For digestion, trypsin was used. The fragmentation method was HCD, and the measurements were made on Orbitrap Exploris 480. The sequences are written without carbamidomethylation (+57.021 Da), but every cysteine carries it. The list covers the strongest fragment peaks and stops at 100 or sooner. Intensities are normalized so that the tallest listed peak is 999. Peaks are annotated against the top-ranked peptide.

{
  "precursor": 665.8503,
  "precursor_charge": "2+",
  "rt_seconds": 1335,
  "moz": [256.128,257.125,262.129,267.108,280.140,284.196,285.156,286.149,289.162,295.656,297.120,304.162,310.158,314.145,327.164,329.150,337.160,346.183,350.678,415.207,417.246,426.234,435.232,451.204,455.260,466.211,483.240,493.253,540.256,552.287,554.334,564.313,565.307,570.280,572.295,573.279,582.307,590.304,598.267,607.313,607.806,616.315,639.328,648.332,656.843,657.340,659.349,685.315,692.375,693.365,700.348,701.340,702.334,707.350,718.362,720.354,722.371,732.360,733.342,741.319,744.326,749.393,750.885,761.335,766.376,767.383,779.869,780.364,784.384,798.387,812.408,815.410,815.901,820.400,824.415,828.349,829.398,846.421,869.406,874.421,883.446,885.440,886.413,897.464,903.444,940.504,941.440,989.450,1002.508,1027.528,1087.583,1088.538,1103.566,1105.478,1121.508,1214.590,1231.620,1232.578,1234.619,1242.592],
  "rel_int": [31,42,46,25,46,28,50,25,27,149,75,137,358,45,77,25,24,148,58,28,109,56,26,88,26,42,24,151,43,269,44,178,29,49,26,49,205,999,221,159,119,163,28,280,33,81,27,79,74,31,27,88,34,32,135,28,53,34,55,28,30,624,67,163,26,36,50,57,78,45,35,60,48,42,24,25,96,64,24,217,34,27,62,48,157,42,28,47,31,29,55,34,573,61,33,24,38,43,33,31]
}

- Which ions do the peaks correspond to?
  y6 at 749.393, y7 at 1103.566, y7 2+ at 552.287, b3 at 582.307, y4 at 564.313, y8 2+ at 616.315, y8-H2O 2+ at 607.313, y2 at 304.162, y8-NH3 2+ at 607.806, y3 at 417.246, precursor-NH3 2+ at 657.340, y5 at 692.375, b8-NH3 2+ at 570.280, int QK[Biotin]G at 540.256, y8 at 1231.620, b5 at 767.383, y6-NH3 at 732.360, precursor-H2O 2+ at 656.843, b4 at 639.328, y2-H2O at 286.149, y8-NH3 at 1214.590

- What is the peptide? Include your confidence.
  VQK[Biotin]GQFLER [fairly confident, 90%]

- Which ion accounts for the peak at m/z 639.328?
  m/z 639.328 is identified as b4, representing the first 4 residues (VQKG), charge 1+.

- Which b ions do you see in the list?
  b3, b4 and b5.